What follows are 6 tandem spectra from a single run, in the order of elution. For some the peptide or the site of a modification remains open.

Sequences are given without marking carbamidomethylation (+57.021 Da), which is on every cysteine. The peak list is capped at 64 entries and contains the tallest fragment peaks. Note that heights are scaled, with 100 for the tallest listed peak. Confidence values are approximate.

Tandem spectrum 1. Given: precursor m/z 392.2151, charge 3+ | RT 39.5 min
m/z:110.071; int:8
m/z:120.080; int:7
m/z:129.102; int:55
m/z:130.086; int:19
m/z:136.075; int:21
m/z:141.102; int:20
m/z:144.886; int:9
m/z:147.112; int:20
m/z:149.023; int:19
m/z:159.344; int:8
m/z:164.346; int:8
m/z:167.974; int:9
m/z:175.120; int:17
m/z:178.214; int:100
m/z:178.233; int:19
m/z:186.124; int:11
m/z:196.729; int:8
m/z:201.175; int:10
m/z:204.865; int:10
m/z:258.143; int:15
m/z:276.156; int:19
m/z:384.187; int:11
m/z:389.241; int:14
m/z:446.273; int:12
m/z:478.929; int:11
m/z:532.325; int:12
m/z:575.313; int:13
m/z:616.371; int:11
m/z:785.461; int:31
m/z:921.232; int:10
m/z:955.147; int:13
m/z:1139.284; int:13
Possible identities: none found

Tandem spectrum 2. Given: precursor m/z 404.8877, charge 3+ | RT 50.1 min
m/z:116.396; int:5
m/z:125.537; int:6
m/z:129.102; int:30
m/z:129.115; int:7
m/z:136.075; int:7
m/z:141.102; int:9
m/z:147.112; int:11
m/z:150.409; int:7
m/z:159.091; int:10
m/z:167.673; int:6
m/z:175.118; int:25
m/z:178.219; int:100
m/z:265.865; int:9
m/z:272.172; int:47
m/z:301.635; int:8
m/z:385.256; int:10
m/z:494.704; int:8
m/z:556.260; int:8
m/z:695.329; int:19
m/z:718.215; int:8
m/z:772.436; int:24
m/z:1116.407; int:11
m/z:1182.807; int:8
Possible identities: not identified

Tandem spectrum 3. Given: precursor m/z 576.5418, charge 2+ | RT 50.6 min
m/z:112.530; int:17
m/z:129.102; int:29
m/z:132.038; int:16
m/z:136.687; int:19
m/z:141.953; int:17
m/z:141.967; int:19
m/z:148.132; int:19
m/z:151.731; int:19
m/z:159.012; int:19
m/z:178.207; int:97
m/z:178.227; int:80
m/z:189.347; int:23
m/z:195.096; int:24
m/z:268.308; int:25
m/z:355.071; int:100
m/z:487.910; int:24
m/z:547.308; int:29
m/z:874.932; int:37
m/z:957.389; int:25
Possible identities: no confident match

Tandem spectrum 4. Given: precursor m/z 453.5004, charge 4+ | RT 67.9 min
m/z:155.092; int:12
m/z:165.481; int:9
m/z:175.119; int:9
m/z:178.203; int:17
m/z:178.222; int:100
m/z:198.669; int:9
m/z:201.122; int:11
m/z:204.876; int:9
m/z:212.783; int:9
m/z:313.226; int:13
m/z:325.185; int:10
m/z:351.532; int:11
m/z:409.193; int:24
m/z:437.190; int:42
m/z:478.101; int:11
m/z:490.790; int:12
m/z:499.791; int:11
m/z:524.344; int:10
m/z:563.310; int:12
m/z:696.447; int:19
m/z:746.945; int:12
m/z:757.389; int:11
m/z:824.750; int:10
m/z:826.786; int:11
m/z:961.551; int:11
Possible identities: no peptide assigned

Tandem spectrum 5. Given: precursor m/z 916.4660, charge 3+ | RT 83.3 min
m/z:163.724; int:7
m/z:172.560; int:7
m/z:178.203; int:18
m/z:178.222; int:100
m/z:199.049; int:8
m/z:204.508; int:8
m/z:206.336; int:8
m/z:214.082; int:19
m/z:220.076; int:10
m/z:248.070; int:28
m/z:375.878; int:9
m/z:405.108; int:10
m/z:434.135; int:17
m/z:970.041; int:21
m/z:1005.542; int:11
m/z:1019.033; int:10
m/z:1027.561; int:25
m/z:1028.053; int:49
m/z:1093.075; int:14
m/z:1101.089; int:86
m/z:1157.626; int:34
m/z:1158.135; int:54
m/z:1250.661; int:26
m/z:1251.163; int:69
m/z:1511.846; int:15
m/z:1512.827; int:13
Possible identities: no reliable match

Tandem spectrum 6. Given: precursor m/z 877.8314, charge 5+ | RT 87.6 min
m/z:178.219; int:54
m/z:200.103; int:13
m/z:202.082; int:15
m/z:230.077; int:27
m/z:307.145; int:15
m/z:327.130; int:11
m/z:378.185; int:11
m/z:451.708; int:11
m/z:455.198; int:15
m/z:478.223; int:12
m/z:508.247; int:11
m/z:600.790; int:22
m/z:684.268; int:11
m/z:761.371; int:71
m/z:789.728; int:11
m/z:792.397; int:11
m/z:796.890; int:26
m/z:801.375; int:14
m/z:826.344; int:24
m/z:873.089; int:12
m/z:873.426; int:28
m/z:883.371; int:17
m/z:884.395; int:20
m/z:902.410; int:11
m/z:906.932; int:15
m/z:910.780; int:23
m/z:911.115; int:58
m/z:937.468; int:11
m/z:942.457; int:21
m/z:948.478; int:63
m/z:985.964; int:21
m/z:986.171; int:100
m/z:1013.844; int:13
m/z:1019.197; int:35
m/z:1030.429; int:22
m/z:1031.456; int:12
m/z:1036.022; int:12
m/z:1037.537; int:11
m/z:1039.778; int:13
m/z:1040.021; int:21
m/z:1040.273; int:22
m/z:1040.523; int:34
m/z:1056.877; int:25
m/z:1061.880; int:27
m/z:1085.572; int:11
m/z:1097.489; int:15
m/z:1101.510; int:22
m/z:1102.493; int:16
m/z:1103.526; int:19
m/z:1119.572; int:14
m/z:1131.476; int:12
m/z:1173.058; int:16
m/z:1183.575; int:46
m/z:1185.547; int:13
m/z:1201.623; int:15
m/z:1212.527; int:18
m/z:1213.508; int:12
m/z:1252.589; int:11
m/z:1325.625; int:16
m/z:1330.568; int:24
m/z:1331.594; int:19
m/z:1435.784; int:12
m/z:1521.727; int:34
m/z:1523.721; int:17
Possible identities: unassigned

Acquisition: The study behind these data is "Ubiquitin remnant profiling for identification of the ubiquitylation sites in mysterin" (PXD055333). Organism(s): Homo sapiens. Conditions of this sample: strain: HEK293T; material: cells; genotype: mysterin RING finger and ATPase mutant (H4014N/K2426A/K2775A) overexpression; extract: K-ε-GG ubiquitin remnant peptide enrichment. Protease used: trypsin. Measured on Orbitrap Fusion Lumos (HCD).